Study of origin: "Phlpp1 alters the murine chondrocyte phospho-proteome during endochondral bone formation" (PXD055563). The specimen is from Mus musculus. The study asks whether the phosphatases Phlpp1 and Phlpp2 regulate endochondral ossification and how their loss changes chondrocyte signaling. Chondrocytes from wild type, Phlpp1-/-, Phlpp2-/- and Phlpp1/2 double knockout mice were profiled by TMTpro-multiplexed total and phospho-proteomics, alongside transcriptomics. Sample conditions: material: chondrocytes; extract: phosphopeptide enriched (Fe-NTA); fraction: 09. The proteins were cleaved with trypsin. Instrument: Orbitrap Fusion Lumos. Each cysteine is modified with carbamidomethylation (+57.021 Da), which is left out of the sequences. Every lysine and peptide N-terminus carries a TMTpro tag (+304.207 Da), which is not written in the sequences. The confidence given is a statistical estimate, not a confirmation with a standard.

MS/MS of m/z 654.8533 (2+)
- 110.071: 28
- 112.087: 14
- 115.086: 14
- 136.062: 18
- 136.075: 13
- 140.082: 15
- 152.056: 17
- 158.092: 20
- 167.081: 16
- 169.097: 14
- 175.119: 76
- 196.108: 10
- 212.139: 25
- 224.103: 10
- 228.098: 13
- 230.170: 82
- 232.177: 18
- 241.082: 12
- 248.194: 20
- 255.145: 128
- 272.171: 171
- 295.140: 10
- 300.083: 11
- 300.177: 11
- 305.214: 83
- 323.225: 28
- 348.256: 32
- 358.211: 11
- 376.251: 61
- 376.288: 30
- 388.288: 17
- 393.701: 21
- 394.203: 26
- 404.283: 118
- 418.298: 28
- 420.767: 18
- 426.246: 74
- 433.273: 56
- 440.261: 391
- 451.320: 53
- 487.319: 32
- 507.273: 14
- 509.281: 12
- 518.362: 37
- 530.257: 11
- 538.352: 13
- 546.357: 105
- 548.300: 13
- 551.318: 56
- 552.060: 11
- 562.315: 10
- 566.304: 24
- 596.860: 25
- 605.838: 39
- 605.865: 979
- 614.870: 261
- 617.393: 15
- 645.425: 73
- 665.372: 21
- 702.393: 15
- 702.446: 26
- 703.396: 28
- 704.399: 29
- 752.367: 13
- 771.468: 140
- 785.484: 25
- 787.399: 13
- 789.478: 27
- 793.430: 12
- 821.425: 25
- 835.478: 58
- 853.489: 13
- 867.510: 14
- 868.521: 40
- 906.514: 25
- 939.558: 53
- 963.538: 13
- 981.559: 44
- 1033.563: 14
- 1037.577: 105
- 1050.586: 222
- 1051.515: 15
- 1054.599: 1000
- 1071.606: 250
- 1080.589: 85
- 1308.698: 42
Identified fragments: 175.119 y_1, 272.171 y_2, 440.261 y_4, 376.251 b_1, 433.273 b_2, 546.357 b_3, 645.425 b_4, 702.446 b_5, 158.092 y_1-17, 255.145 y_2-17, 509.281 y_5-98, 566.304 y_6-98, 665.372 y_7-98, 835.478 y_9-98, 771.468 b_6-98, 868.521 b_7-98, 939.558 b_8-98, 348.256 a_1, 518.362 a_3, 605.865 p-98^2, 1308.698 p, 169.097 int PA, 112.087 imm. R-17, 305.214 whole tag
Sequence: AGIVGS[Phospho]PAPR
Confidence in the match: 99%
Other candidates: none
PTMs: phosphorylation on S6; Monoisotopic mass: 1307.6923 Da; Mass error: -0.2 ppm; Share of listed intensity explained: 45%; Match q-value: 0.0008; Protein match: Testis-specific Y-encoded-like protein 1 (Tspyl1, O88852)